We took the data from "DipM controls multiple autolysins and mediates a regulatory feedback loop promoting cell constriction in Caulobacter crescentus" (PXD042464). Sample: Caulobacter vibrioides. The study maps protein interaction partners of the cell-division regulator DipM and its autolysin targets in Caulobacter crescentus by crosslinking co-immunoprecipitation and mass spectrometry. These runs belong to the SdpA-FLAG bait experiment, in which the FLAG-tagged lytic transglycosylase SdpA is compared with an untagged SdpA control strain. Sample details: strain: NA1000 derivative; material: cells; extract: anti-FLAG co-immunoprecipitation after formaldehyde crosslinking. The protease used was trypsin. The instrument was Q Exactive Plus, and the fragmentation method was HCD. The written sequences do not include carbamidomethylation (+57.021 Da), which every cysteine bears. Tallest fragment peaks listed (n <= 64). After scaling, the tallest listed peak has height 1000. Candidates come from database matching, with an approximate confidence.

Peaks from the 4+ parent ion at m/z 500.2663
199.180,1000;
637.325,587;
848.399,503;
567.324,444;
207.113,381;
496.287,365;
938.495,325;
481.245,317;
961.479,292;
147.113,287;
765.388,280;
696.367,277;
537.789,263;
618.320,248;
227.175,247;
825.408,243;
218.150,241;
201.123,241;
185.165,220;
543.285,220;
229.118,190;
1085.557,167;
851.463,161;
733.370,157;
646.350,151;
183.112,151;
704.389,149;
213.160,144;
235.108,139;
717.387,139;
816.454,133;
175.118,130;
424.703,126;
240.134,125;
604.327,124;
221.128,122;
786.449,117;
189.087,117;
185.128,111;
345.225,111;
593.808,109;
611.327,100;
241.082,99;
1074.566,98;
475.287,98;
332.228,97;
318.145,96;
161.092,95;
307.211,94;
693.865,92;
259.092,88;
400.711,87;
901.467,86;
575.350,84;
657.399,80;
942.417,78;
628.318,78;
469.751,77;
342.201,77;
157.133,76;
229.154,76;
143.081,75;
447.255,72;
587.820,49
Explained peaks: y1 147.113 | y2 218.150 | y4 475.287 | y5 604.327 | y6 733.370 | y7 848.399 | y7^2 424.703 | y8 961.479 | y8^2 481.245 | y9 1074.566 | y9^2 537.789 | b6 496.287 | b7 567.324 | b8 696.367 | b9 825.408 | y2-17 201.123 | b3-18 307.211 | b4-17^2 183.112 | b6-17^2 240.134 | int(EVL) 342.201
Candidates:
- KPVGGGAEEVLLDEEKEAK (0.99)
Modified residues: none; Calculated monoisotopic mass: 1997.0317 Da; Mass error: +2.2 ppm; Matched intensity: 38%; Protein: Protease II PtrB (ptrB, A0A0H3C724); Location: 148-166; Organism: Caulobacter vibrioides
Likely interfering peptide: LLSTFSFEKDGKK/3 at m/z 500.61, with b2 227.175 | y3 332.228 | y4 447.255 | y5 575.350 | y6 704.389 | y7 851.463 | y8 938.495 | y9 1085.557